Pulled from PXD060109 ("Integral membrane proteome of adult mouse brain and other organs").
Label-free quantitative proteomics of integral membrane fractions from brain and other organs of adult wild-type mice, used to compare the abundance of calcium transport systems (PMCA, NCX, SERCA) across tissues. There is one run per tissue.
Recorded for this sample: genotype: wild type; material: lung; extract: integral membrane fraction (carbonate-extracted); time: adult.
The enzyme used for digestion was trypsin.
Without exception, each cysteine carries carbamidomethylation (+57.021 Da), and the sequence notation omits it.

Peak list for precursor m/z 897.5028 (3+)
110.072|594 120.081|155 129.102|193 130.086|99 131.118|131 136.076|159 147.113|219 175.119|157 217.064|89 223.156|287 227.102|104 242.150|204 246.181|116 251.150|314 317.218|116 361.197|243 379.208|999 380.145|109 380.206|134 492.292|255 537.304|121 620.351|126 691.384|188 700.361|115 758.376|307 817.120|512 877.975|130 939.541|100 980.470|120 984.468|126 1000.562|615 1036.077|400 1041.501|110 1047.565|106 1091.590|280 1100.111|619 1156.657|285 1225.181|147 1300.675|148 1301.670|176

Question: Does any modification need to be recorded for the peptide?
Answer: No modification to report.

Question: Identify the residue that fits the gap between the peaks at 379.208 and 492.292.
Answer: Gap of 113.084 observed, consistent with residue mass 113.084 for leucine or isoleucine (L/I).

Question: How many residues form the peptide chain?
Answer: The peptide has 23 residues.

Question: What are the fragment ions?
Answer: Imm-H 110.072; y1-H2O 129.102; y1-NH3 130.086; Imm-Y 136.076; y1 147.113; internal HI-CO 223.156; b2 242.150; y2 246.181; internal HI 251.150; y3 317.218; b3-H2O 361.197; b3 379.208; b4 492.292; y5 537.304; b5 620.351; b6 691.384; y6 700.361; y21 3+ 817.120; y17 2+ 1000.562; y18 2+ 1036.077; y9 1047.565; y19-NH3 2+ 1091.590; y19 2+ 1100.111; y20 2+ 1156.657; y21 2+ 1225.181

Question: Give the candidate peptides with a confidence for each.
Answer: LQHIQAPLSWTLVRPHIYGYAVK 99%